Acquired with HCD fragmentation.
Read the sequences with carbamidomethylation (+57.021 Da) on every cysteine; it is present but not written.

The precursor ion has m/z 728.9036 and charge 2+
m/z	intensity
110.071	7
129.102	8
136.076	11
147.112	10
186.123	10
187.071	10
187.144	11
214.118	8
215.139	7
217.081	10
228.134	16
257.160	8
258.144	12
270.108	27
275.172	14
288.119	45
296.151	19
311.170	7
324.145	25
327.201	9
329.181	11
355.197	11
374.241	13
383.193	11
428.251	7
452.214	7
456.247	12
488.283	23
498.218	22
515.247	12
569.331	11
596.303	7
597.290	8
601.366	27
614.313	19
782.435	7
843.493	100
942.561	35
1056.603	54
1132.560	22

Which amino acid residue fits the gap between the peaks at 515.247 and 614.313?
The distance between the peaks is 99.066, which fits the residue mass of valine (V), 99.068.

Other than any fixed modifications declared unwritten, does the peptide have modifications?
No, there is none to report.

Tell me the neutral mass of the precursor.
(m/z − 1.00728) × 2 = 1455.793 Da.

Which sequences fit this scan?
ADTLNVIELNVQK
ID confidence: very high, 99%

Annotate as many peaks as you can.
129.10 = y1-H2O+; 147.11 = y1+; 186.12 = NV-CO internal; 187.07 = b2+; 187.14 = TL-CO internal; 214.12 = NV internal; 215.14 = TL internal; 217.08 = DT internal; 228.13 = LN internal; 257.16 = y2-H2O+; 258.14 = y2-NH3+; 270.11 = b3-H2O+; 275.17 = y2+; 288.12 = b3+; 311.17 = TLN-H2O internal; 327.20 = LNV internal; 329.18 = TLN internal; 374.24 = y3+; 383.19 = b4-H2O+; 428.25 = TLNV internal; 456.25 = NVIE internal; 488.28 = y4+; 498.22 = b5-NH3+; 515.25 = b5+; 596.30 = b6-H2O+; 597.29 = b6-NH3+; 601.37 = y5+; 614.31 = b6+; 843.49 = y7+; 942.56 = y8+; 1056.60 = y9+

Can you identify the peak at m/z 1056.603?
You are looking at y9+ at m/z 1056.603, which corresponds to the last 9 residues (NVIELNVQK), charge 1+.